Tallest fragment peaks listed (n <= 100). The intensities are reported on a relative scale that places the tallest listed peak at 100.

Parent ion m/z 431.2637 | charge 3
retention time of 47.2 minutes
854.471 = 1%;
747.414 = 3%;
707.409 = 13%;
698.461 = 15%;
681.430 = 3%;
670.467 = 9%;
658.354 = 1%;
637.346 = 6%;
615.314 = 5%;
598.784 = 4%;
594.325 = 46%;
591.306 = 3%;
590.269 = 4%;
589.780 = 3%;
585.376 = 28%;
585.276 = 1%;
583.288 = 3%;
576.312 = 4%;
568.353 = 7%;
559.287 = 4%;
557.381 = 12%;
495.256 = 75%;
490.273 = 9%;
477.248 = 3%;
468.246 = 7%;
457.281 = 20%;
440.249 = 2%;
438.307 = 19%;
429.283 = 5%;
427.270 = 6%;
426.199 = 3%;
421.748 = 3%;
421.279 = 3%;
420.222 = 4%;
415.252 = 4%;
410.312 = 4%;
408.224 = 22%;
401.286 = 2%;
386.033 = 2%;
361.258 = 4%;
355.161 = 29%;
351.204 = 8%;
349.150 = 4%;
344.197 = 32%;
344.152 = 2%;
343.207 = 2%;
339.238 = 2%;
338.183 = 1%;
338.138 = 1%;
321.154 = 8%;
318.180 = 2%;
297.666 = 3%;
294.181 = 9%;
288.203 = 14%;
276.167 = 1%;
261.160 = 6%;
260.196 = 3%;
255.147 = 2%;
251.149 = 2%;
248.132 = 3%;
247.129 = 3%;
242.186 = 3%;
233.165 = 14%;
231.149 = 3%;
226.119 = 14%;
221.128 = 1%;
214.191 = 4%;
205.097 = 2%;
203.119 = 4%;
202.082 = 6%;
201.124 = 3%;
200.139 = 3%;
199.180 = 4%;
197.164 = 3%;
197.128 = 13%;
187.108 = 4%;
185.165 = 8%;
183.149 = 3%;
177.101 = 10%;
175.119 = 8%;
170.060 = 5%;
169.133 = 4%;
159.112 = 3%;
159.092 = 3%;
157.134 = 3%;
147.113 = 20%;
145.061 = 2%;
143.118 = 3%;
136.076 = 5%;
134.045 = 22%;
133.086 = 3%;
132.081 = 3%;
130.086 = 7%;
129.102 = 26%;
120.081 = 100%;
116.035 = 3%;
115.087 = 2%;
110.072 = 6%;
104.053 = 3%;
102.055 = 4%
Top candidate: KIPVFLVSGGFK
Assignment confidence: almost certain
Other contenders: none close
Chemical formula: C64H102N14O14 | Monoisotopic mass: 1290.7700 Da | Explained intensity: 68% | Bond coverage: 10 of 11 | Protein match: Phosphoserine phosphatase (PSYICH_LOCUS497, A0A9P0CCH7) | Position in protein: 100-111 | Protein's organism: Psylliodes chrysocephalus | Order taken from the database: K1-I2
Marked peaks: 120.08 is imm F | 129.10 is y1-H2O+ | 130.09 is y1-NH3+ | 145.06 is int(SG) | 147.11 is y1+ | 159.11 is int(VS-CO) | 169.13 is int(PV-CO) | 177.10 is int(GF-CO) | 187.11 is int(VS) | 197.13 is int(PV) | 202.08 is int(SGG) | 205.10 is int(GF) | 214.19 is a2+ | 233.17 is int(FL-CO) | 242.19 is b2+ | 248.13 is y5++ | 261.16 is int(FL) | 294.18 is y2+ | 297.67 is y6++ | 339.24 is b3+ | 344.20 is int(PVF) | 349.15 is int(SGGF) | 351.20 is y3+ | 408.22 is y4+ | 410.31 is a4+ | 421.28 is b4-NH3+ | 438.31 is b4+ | 457.28 is int(IPVF) | 477.25 is y5-H2O+ | 495.26 is y5+ | 557.38 is a5+ | 568.35 is b5-NH3+ | 576.31 is y6-H2O+ | 585.38 is b5+ | 594.33 is y6+ | 670.47 is a6+ | 681.43 is b6-NH3+ | 698.46 is b6+ | 707.41 is y7+ | 854.47 is y8+
Likely co-fragmented peptide: KAPDFVFFAPR, 3+, precursor 432.24. Ions: 175.12 is y1+ | 200.14 is b2+ | 343.21 is y3+ | 559.29 is b5+ | 637.35 is y5+ | 658.35 is b6+

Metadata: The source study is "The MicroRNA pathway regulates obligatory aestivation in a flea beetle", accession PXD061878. Material from Psylliodes chrysocephalus was analysed. Sample details: material: whole body, adult females (pool of 4). Digest: trypsin. MS instrument: Q Exactive | fragmentation: HCD.